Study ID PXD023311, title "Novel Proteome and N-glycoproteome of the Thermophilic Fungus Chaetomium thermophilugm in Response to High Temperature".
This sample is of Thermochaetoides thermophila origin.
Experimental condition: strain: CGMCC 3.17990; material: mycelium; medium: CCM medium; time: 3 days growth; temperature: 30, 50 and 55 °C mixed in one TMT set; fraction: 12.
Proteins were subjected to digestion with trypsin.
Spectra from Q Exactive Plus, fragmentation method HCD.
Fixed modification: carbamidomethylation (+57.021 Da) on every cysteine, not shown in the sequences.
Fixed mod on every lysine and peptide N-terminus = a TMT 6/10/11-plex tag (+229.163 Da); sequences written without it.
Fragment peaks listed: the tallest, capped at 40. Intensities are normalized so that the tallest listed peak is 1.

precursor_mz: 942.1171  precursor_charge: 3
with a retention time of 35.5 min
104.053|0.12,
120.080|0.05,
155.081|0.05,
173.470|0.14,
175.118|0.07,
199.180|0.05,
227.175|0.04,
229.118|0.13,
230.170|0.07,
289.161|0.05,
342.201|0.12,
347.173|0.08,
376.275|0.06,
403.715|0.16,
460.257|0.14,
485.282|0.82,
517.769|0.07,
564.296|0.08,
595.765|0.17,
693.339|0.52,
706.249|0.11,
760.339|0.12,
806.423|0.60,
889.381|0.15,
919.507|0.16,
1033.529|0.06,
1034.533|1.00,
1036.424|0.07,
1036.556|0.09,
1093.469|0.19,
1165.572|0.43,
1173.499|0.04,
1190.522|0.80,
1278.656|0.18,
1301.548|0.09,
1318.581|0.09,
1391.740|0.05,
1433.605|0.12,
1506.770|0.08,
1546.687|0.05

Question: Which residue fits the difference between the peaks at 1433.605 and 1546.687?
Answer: A gap of 113.082 fits leucine or isoleucine (L/I), residue mass 113.084.

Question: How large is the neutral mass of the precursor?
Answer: First m/z − 1.00728, then × 3: 2823.329 Da.

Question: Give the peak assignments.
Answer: y1 +R at 175.118 | y2 +N at 289.161 | y4 +PV at 485.282 | y6 +CD at 760.339 | y7 +E at 889.381 | y9 +GF at 1093.469 | y10 +P at 1190.522 | y10++ at 595.765 | y11 +Q at 1318.581 | y12 +D at 1433.605 | y13 +L at 1546.687 | b3 +GNY at 564.296 | b4 +E at 693.339 | b5 +I at 806.423 | b6 +I at 919.507 | b7 +D at 1034.533 | b8 +M at 1165.572 | b9 +L at 1278.656 | b10 +L at 1391.740 | b11 +D at 1506.770 | y10-NH3 at 1173.499 | y11-NH3 at 1301.548 | int PG at 155.081 | int II-CO at 199.180 | int II at 227.175 | int ID at 229.118 | int IID at 342.201 | int PGFECD at 706.249 | immonium M at 104.053 | immonium F at 120.080 | tag ion at 230.170

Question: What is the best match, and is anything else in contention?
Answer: GNYEIIDMLLDQPGFECDPVNR
Match confidence: secure
Next best: none

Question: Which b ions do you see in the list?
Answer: b3, b4, b5, b6, b7, b8, b9, b10 and b11.

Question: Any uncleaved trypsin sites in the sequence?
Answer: There are none.

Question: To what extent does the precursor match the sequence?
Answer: Using the theoretical m/z of 942.1210, one obtains an error of -4.1 ppm.